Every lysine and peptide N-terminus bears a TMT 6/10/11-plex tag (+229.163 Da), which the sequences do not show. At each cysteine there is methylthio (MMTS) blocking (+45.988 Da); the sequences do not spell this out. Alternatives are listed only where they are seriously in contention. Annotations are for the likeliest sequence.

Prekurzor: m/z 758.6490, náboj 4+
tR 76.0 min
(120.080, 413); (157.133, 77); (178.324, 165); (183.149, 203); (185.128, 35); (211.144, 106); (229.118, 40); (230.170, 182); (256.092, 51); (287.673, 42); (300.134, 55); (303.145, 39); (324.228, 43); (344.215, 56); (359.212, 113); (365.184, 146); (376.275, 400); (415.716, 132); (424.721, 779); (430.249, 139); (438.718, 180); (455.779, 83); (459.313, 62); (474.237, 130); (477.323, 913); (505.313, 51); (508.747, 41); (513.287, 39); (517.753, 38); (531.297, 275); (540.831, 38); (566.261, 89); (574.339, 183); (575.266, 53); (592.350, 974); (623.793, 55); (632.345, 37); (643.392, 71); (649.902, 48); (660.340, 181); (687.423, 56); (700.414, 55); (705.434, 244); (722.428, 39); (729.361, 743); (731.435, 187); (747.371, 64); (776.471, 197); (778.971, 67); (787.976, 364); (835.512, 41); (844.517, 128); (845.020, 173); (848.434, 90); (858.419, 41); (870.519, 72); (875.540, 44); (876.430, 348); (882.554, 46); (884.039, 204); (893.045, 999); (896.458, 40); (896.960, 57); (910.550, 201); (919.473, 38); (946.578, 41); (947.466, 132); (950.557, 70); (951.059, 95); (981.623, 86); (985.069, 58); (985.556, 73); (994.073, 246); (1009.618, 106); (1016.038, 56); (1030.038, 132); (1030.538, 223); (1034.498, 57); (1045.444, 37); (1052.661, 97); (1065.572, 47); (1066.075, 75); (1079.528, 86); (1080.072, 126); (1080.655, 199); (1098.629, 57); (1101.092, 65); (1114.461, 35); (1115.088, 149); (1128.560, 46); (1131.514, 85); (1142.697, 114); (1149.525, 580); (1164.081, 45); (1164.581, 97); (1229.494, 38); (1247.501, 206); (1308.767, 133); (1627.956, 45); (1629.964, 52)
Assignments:
m/z 376.28: y1
m/z 477.32: y2
m/z 592.35: y3
m/z 705.43: y4
m/z 776.47: y5
m/z 875.54: y6
m/z 946.58: y7
m/z 1142.70: y9
m/z 649.90: y10 2+
m/z 731.44: y11 2+
m/z 787.98: y12 2+
m/z 844.52: y13 2+
m/z 893.05: y14 2+
m/z 950.56: y15 2+
m/z 994.07: y16 2+
m/z 359.21: b1
m/z 430.25: b2
m/z 531.30: b3
m/z 660.34: b4
m/z 1045.44: b7
m/z 1247.50: b9
m/z 1128.56: b18 2+
m/z 1164.08: b19 2+
m/z 459.31: y2-H2O
m/z 574.34: y3-H2O
m/z 287.67: y3-H2O 2+
m/z 687.42: y4-H2O
m/z 344.22: y4-H2O 2+
m/z 722.43: y11-H2O 2+
m/z 778.97: y12-H2O 2+
m/z 835.51: y13-H2O 2+
m/z 884.04: y14-H2O 2+
m/z 985.07: y16-H2O 2+
m/z 985.56: y16-NH3 2+
m/z 513.29: b3-H2O
m/z 729.36: b5-H3PO4
m/z 876.43: b6-H3PO4
m/z 947.47: b7-H3PO4
m/z 1034.50: b8-H3PO4
m/z 1114.46: b8-H2O
m/z 1149.53: b9-H3PO4
m/z 1229.49: b9-H2O
m/z 896.46: b14-H3PO4 2+
m/z 1030.04: b17-H3PO4 2+
m/z 1115.09: b19-H3PO4 2+
m/z 632.35: a4
m/z 157.13: internal AL-CO
m/z 183.15: internal PI-CO
m/z 185.13: internal AL
m/z 211.14: internal PI
m/z 229.12: internal LD
m/z 324.23: internal PIL
m/z 643.39: internal PILYR
m/z 120.08: immonium F
m/z 230.17: cleaved tag
m/z 845.02: y13 2+ isotope
m/z 896.96: b14-H3PO4 2+ isotope
m/z 951.06: y15 2+ isotope
m/z 1030.54: b17-H3PO4 2+ isotope
m/z 1164.58: b19 2+ isotope
Top candidate: EATES[Phospho]FASDPILYRPVAVALDTK, 0.99
Molecular formula: C128[13C]8H218N29[15N]2O44P
Error: -1.7 ppm
Backbone bonds with an ion: 19 of 22
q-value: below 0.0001
Neutral mass: 3030.567 Da
Order taken from the database: S5-A7, P15-V16

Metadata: The biological source of the sample is Mus musculus. Sample details: strain: C57BL/6J; material: quadriceps muscle; extract: TiO2 phosphopeptide enrichment (acetyl-lysine flow-through); sex: female; mixed groups: young, aged, aged + Corylin, pooled reference. Proteins were cut into peptides with trypsin. MS instrument: Orbitrap Fusion Lumos.